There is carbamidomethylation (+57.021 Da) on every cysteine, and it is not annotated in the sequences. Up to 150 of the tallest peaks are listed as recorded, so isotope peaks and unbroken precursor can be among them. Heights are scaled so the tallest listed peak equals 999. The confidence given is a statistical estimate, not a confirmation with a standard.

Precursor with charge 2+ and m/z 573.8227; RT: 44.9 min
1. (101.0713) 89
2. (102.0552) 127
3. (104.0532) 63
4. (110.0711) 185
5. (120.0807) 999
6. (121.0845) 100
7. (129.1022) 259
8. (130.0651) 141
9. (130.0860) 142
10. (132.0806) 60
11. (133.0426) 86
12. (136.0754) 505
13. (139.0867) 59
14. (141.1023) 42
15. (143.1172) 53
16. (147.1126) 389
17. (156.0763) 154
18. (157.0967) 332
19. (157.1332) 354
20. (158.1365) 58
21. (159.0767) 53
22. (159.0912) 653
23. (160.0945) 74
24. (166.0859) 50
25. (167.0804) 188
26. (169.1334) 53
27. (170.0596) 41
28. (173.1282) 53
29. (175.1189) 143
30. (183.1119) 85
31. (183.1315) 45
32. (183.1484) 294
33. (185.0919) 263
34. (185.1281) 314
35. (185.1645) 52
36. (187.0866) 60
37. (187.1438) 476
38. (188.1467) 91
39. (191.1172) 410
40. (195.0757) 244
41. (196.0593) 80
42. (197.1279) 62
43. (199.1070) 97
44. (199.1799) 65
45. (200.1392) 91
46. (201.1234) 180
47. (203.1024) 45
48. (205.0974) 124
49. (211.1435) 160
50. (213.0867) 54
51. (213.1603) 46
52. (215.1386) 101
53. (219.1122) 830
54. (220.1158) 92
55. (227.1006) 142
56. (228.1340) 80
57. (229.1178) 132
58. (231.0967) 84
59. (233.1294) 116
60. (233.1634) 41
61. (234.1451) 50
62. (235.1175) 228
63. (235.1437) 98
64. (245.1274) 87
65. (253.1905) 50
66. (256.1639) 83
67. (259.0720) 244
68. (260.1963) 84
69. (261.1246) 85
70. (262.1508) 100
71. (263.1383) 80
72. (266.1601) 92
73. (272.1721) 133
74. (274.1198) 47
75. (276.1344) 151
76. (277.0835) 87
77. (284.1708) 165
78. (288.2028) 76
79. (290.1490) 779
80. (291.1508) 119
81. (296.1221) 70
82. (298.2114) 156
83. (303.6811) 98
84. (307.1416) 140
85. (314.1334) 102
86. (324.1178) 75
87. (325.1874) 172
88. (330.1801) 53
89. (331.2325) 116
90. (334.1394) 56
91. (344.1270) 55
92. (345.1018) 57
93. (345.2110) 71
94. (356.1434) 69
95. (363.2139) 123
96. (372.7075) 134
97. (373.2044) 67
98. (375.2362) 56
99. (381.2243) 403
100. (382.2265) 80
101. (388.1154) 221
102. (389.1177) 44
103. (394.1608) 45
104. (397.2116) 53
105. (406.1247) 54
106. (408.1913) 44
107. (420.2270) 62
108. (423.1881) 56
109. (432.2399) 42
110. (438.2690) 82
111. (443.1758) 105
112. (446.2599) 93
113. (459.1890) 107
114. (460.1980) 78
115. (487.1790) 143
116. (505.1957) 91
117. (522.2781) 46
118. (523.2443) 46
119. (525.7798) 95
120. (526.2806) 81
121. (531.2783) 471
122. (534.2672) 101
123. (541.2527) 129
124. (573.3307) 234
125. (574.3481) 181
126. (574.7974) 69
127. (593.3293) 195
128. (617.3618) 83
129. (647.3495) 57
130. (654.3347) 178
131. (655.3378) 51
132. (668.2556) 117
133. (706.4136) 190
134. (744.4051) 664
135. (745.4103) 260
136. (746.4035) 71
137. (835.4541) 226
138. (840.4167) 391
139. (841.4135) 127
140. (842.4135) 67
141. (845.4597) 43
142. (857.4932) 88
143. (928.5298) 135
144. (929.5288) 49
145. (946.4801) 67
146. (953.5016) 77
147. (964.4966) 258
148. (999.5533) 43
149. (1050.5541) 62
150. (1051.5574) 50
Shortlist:
1. FAALPLNLCK (99%)
Modified residues: only the fixed ones
Intensity explained: 29%
Neutral mass: 1145.631 Da
Peptide ends: one end was not made by the enzyme
Stretches of unproven order: none
Peak labels:
120.0807  F immonium
219.1122  b2
290.1490  b3
744.4051  y6
191.1172  a2
147.1126  y1
745.4103  y6 M+1
129.1022  y1-H2O
325.1874  PLN internal
130.0860  y1-NH3
307.1416  y2
928.5298  y8
372.7075  y6^2
291.1508  b3 M+1
534.2672  y4
262.1508  a3
121.0845  F immonium M+1
220.1158  b2 M+1
857.4932  y7
133.0426  C(cam) immonium
256.1639  AAL internal
438.2690  LPLN internal
420.2270  y3
647.3495  y5
929.5288  y8 M+1
999.5533  y9

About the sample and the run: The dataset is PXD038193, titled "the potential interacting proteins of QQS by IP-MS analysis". The sample material stems from Arabidopsis thaliana. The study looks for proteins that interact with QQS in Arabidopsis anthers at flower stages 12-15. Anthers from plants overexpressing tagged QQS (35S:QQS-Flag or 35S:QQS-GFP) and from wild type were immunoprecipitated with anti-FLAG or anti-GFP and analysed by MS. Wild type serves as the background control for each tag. Conditions of this sample: material: anthers; time: flower stage 12-15; genotype: QQS overexpression (35S:QQS-Flag); extract: anti-FLAG immunoprecipitation. Enzyme: trypsin. Instrument: LTQ (fragmentation by HCD).